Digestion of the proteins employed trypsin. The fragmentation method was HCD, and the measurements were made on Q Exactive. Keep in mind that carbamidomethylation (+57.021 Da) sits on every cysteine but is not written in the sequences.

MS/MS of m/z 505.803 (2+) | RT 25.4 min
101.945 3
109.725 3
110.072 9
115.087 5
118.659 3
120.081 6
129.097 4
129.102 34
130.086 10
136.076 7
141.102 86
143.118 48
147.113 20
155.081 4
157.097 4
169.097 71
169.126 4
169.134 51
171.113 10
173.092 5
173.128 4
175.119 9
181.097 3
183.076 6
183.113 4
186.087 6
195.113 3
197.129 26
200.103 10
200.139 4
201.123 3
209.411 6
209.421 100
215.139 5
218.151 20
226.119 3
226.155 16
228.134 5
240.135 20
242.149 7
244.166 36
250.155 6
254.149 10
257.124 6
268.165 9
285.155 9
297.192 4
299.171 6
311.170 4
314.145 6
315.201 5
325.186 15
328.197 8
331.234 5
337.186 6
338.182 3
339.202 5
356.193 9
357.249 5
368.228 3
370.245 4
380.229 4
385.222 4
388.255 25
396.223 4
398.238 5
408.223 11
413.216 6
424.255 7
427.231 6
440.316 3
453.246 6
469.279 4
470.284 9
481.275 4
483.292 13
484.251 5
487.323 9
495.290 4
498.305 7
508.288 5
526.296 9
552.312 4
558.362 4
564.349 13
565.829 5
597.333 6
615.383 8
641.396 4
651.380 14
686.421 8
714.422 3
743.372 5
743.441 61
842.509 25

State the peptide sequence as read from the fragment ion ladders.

With m/z 505.803 and charge 2+, the precursor has a neutral mass of 1009.591 Da.

y ladder as read from the C-terminus, with water plus a proton (19.018) as the base:
y1 147.113: +128.095 = K
y2 218.151: +71.038 = A
y3 331.234: +113.083 = L/I
y4 388.255: +57.021 = G
y5 487.323: +99.068 = V
y6 558.362: +71.039 = A
y7 615.383: +57.021 = G
y8 686.421: +71.038 = A
y9 743.441: +57.020 = G
y10 842.509: +99.068 = V
MH+ - last y ion: 168.09 = a mass that would fit A + P

b ladder as read from the N-terminus, with a proton (1.007) as the base:
b2 169.097: +168.090 = a mass that would fit A + P
b3 268.165: +99.068 = V
b4 325.186: +57.021 = G
b5 396.223: +71.037 = A
b6 453.246: +57.023 = G

These steps get as far as [168.090]VGAGAVGLAK, leaving the gaps open. Mass does not tell L from I, so L stands for either.

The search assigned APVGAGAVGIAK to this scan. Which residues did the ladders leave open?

168.090: AP, 168.090 by calculation
The whole peptide comes to 1009.592 Da, against 1009.591 measured.

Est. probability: 99%
Assigned peaks: y1-H2O 129.102 | y1-NH3 130.086 | a2 141.102 | y1 147.113 | b2 169.097 | internal GAG 186.087 | internal AGA 200.103 | y2-H2O 200.139 | y2-NH3 201.123 | y2 218.151 | internal VGA 228.134 | internal GIA 242.149 | b3-H2O 250.155 | internal PVG 254.149 | internal GAGA 257.124 | b3 268.165 | internal VGAG 285.155 | a4 297.192 | internal AGAV 299.171 | b4 325.186 | y3 331.234 | a5 368.228 | y4-H2O 370.245 | y4 388.255 | b5 396.223 | b6 453.246 | y11++ 470.284 | y5 487.323 | y6 558.362 | y7 615.383 | y8 686.421 | y9 743.441 | y10 842.509